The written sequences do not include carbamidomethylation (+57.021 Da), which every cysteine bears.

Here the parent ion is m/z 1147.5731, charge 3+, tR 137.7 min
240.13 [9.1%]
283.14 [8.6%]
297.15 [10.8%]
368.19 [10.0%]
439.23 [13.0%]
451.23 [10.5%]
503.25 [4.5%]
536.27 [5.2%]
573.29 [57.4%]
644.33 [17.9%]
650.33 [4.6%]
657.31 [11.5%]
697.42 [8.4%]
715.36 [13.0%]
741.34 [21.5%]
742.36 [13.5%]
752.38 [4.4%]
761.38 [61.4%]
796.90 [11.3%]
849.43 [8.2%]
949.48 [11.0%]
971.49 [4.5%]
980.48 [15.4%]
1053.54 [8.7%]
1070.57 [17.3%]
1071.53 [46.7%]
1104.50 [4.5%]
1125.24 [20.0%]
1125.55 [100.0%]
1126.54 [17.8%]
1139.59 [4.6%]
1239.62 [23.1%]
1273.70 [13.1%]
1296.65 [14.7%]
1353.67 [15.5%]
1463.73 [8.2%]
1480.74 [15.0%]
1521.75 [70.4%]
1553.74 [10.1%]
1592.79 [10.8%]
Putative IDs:
* VNIGSLICNVGAGGPAPAAGAAPAGGPAPSTAAAPAEEK as its M+1 isotope (90%)
Modifications: only the fixed ones | Theoretical neutral mass: 3438.7202 Da | Share of listed intensity explained: 80% | Bonds covered: 13 of 38 | Protein's organism: Homo sapiens | Precursor neutral mass: 3439.697 Da (M+1 peak)
What each peak is:
240.13 [9.1%] [internal APA]
283.14 [8.6%] [internal AGGP]
297.15 [10.8%] [internal PAAG]
368.19 [10.0%] [internal PAAGA]
439.23 [13.0%] [internal PAAGAA]
451.23 [10.5%] [internal PAGGPA]
503.25 [4.5%] [unassigned]
536.27 [5.2%] [y11^2]
573.29 [57.4%] [y5]
644.33 [17.9%] [y6]
650.33 [4.6%] [unassigned]
657.31 [11.5%] [unassigned]
697.42 [8.4%] [b7]
715.36 [13.0%] [y7]
741.34 [21.5%] [unassigned]
742.36 [13.5%] [unassigned]
752.38 [4.4%] [y17-H2O^2]
761.38 [61.4%] [y17^2]
796.90 [11.3%] [y18^2]
849.43 [8.2%] [unassigned]
949.48 [11.0%] [unassigned]
971.49 [4.5%] [b9]
980.48 [15.4%] [y23^2]
1053.54 [8.7%] [b10-NH3]
1070.57 [17.3%] [b10]
1071.53 [46.7%] [y11]
1104.50 [4.5%] [unassigned]
1125.24 [20.0%] [unassigned]
1125.55 [100.0%] [y12-NH3]
1126.54 [17.8%] [unassigned]
1139.59 [4.6%] [unassigned]
1239.62 [23.1%] [y13]
1273.70 [13.1%] [unassigned]
1296.65 [14.7%] [y14]
1353.67 [15.5%] [y15]
1463.73 [8.2%] [b16-NH3]
1480.74 [15.0%] [b16]
1521.75 [70.4%] [y17]
1553.74 [10.1%] [unassigned]
1592.79 [10.8%] [y18]

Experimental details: Sample: Homo sapiens. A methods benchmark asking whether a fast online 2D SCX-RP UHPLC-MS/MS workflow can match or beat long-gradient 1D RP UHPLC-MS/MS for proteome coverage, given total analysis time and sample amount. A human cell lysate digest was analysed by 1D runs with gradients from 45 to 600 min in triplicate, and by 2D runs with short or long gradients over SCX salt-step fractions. The spectra were recorded with HCD fragmentation.